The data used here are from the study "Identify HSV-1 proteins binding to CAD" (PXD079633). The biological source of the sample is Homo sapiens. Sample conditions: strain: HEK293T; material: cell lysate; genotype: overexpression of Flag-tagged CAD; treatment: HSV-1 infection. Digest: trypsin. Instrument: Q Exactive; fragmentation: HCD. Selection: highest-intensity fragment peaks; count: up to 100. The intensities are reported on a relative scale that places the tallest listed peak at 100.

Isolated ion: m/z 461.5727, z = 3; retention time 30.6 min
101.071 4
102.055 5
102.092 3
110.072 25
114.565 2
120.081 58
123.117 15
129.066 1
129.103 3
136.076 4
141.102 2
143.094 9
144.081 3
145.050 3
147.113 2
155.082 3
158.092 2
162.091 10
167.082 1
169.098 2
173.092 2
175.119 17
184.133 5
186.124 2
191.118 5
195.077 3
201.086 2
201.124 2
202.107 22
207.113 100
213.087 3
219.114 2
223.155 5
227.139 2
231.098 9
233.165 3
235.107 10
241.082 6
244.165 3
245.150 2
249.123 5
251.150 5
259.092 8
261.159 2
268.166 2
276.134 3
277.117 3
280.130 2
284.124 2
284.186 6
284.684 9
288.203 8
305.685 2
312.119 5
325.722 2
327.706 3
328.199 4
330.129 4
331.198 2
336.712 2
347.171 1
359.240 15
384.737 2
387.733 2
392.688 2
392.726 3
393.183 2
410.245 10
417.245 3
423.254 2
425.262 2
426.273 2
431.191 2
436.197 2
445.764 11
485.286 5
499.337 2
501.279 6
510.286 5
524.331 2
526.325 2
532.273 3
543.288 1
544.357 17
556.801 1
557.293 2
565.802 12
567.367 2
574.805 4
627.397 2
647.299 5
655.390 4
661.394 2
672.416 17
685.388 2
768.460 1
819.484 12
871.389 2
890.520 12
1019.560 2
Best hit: SFEEAFQK(cam)ALR
Certainty: fairly confident
PTMs: carbamidomethylation on K8; Chemical formula: C62H95N17O19; Calculated mass: 1381.6990 Da; Error: -2.0 ppm; Intensity explained: 63%; Bonds covered: 9 of 10; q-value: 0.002; Protein: Multifunctional protein CAD (CAD, P27708); Measured neutral mass: 1381.696 Da; Order not shown by the fragments: S1-F2
Interpreted peaks: imm. Q = 101.071, imm. E = 102.055, imm. F = 120.081, y1-17 = 158.092, EA-28 internal = 173.092, y1 = 175.119, AF-28 internal = 191.118, EA internal = 201.086, a2 = 207.113, AF internal = 219.114, EE-28 internal = 231.098, b2 = 235.107, EE-18 internal = 241.082, FE-28 internal = 249.123, EE internal = 259.092, FQ internal = 276.134, FE internal = 277.117, y2 = 288.203, EEA-18 internal = 312.119, y5-17^2+ = 328.199, EEA internal = 330.129, y5^2+ = 336.712, AFQ internal = 347.171, y3 = 359.240, y6^2+ = 410.245, y7^2+ = 445.764, y8-18^2+ = 501.279, y8^2+ = 510.286, y4 = 544.357, y9-18^2+ = 565.802, y9^2+ = 574.805, y5-17 = 655.390, y5 = 672.416, y6 = 819.484, y7 = 890.520, y8 = 1019.560